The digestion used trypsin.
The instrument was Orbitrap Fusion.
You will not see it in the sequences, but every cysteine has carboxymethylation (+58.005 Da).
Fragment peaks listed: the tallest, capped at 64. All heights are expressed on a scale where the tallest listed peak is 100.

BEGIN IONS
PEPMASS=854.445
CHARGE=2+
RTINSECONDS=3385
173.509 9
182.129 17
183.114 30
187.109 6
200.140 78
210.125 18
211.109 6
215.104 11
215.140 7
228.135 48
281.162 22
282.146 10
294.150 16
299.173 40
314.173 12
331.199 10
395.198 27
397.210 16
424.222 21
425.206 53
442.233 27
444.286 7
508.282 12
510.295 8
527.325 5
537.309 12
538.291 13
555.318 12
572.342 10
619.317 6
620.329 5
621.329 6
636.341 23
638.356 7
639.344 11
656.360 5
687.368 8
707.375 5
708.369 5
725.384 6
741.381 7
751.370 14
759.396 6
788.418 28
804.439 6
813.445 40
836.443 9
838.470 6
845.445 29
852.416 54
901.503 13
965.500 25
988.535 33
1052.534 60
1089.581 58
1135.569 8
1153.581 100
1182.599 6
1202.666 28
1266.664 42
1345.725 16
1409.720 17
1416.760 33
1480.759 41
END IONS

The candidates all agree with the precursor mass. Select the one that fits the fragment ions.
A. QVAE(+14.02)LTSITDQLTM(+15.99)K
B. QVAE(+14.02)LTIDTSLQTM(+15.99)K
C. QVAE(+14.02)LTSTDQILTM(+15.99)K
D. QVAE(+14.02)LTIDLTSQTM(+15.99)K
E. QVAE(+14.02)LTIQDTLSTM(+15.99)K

Which one? A, QVAE(+14.02)LTSITDQLTM(+15.99)K. The b and y ions that match come to 17 for A, 13 for B, 14 for C, 12 for D and 12 for E.

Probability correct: 90%
Fragment annotation: y10 = 1153.581 | a2 = 200.140 | y9 = 1052.534 | y10-CH4SO = 1089.581 | y7 = 852.416 | b4-NH3 = 425.206 | b2 = 228.135 | y11 = 1266.664 | y13 = 1480.759 | b3 = 299.173 | y13-CH4SO = 1416.760 | y9-CH4SO = 988.535 | prec-H2O^2 = 845.445 | y11-CH4SO = 1202.666 | y7-CH4SO = 788.418 | y3 = 395.198 | b4 = 442.233 | y8 = 965.500 | y5 = 636.341 | b3-H2O = 281.162 | b4-H2O = 424.222 | b2-H2O = 210.125 | y12 = 1409.720 | y2 = 294.150 | y12-CH4SO = 1345.725 | y6 = 751.370 | b5-NH3 = 538.291 | y8-CH4SO = 901.503 | y4 = 508.282 | b5 = 555.318 | int. VAE(+14.02) = 314.173 | b5-H2O = 537.309 | int. AE(+14.02) = 215.104 | b6-NH3 = 639.344 | b3-NH3 = 282.146 | y5-CH4SO = 572.342 | y3-CH4SO = 331.199 | y10-H2O = 1135.569 | y6-CH4SO = 687.368 | y4-CH4SO = 444.286 | int. LT = 215.140 | b6-H2O = 638.356 | b11-H2O = 1182.599 | b8-H2O = 838.470 | y5-NH3 = 619.317 | b7-H2O = 725.384 | int. AE(+14.02)-CO = 187.109 | b2-NH3 = 211.109 | b6 = 656.360 | a5 = 527.325